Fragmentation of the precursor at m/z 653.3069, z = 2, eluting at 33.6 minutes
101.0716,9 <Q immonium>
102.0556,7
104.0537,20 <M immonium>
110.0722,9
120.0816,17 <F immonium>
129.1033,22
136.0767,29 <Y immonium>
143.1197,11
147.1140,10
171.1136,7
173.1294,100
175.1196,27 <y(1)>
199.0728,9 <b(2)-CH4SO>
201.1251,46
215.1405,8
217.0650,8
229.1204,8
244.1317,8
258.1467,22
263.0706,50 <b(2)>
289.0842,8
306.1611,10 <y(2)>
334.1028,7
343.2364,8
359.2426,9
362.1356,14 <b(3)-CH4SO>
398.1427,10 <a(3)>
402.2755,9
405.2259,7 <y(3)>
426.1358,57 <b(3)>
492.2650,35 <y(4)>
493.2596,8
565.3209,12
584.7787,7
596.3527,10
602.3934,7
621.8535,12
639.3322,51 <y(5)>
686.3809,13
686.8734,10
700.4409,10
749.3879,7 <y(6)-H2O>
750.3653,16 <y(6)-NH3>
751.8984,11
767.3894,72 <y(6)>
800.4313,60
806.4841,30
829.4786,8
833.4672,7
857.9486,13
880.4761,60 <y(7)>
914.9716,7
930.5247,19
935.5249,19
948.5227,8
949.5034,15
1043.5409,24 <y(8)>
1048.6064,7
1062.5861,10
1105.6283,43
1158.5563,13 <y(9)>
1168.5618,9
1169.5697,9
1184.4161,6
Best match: M[Oxidation]DYLQFSVMR [99%]
Elemental formula: C57H88N14O17S2
Theoretical neutral mass: 1304.5893 Da
Precursor error: +7.6 ppm
Share of listed intensity explained: 44%
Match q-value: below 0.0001
Protein match: Hydrogenase (C3Y92_00585, A0A4P6HHI9)
Protein positions: 70-79
Neutral mass: 1304.599 Da
Order taken from the database: none

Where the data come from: Enzyme: trypsin. Peptides were fragmented with HCD and the spectra were recorded on Orbitrap Exploris 480.